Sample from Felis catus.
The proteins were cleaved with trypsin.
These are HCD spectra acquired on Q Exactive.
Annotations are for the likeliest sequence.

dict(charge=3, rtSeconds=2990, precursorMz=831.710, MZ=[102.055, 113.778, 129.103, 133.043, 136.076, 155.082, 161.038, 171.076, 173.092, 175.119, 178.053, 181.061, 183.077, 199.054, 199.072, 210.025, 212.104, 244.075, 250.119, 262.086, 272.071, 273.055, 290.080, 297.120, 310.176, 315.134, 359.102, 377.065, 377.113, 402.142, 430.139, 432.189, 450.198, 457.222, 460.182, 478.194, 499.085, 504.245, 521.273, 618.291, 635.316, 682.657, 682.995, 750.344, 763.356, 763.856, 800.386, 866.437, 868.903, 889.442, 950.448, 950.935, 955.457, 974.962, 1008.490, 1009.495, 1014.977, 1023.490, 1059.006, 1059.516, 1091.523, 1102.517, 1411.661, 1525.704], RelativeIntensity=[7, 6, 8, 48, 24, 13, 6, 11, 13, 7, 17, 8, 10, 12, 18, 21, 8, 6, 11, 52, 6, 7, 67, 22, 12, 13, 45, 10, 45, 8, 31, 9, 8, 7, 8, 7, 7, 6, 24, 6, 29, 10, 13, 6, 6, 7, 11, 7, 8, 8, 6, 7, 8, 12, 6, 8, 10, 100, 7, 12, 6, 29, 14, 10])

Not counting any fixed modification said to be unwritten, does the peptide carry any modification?
Yes, carbamidomethylation on C1 and carbamidomethylation on C7.

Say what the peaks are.
Imm-E at 102.055, y1-H2O at 129.103, a1 at 133.043, Imm-Y at 136.076, internal PG at 155.082, internal NP at 212.104, a2 at 262.086, b2-H2O at 272.071, b2 at 290.080, y2 at 310.176, b3-H2O at 359.102, b3 at 377.113, b4-H2O at 430.139, y4-NH3 at 504.245, y4 at 521.273, y5-NH3 at 618.291, y5 at 635.316, y6 at 750.344, y14 2+ at 866.437, y16 2+ at 974.962, y17-NH3 2+ at 1014.977, y17 2+ at 1023.490, y18 2+ at 1059.006, y18 2+ isotope at 1059.516, y9 at 1091.523, y19 2+ at 1102.517

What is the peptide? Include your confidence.
C[Carbamidomethyl]ESAPGC[Carbamidomethyl]GLWQRPMIDNPNYK (prob. 99%)